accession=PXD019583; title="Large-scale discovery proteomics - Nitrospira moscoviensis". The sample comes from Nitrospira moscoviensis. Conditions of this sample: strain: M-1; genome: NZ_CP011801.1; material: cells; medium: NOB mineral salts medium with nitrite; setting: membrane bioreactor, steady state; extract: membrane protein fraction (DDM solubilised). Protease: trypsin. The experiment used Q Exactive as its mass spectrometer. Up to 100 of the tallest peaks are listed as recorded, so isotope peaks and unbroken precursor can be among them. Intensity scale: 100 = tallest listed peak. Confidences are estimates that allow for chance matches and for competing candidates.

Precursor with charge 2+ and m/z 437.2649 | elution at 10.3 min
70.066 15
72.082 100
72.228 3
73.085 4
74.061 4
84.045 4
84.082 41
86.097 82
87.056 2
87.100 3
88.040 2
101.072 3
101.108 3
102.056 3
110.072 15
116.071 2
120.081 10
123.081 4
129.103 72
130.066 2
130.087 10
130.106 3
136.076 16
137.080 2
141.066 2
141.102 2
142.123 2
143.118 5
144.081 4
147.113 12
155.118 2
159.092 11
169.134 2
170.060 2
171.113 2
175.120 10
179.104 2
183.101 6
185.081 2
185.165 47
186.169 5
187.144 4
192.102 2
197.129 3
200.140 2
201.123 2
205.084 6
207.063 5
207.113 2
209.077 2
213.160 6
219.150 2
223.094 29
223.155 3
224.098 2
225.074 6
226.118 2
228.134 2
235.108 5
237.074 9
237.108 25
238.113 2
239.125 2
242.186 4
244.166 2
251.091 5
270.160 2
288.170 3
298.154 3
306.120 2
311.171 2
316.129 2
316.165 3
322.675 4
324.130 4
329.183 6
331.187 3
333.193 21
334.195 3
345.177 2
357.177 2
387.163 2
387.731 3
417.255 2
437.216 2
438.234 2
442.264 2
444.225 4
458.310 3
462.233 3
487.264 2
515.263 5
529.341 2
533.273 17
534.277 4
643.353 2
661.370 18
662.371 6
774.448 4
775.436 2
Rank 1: VLKAEWK
Assignment confidence: near certain, 99%
Not ruled out: -
Modified residues: none | Elemental formula: C42H68N10O10 | Theoretical neutral mass: 872.5120 Da | Mass error: +3.7 ppm | Explained intensity: 65% | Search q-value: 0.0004 | From protein: Putative Nitrite oxidoreductase, cytochrome c containing membrane subunit (NITMOv2_3640, A0A0K2GHE3) | Residues: 486-492 | Species: Nitrospira moscoviensis | Observed mass: 872.515 Da | Residues whose order the peaks leave open: none
Peaks accounted for: 72.082 (immonium V), 73.085 (immonium V isotope), 84.045 (immonium E-H2O), 84.082 (immonium K-NH3), 86.097 (immonium L/I), 87.100 (immonium L/I isotope), 101.108 (immonium K), 102.056 (immonium E), 129.103 (y1-H2O), 130.087 (y1-NH3), 130.106 (y1-H2O isotope), 147.113 (y1), 159.092 (immonium W), 185.165 (a2), 186.169 (a2 isotope), 200.140 (internal KA), 213.160 (b2), 242.186 (internal LK), 311.171 (internal KAE-H2O), 316.129 (internal EW), 316.165 (y2-NH3), 322.675 (y5-NH3^2+), 329.183 (internal KAE), 331.187 (y5^2+), 333.193 (y2), 334.195 (y2 isotope), 387.731 (y6^2+), 442.264 (internal LKAE), 444.225 (y3-H2O), 462.233 (y3), 515.263 (y4-H2O), 533.273 (y4), 534.277 (y4 isotope), 643.353 (y5-H2O), 661.370 (y5), 662.371 (y5 isotope), 774.448 (y6)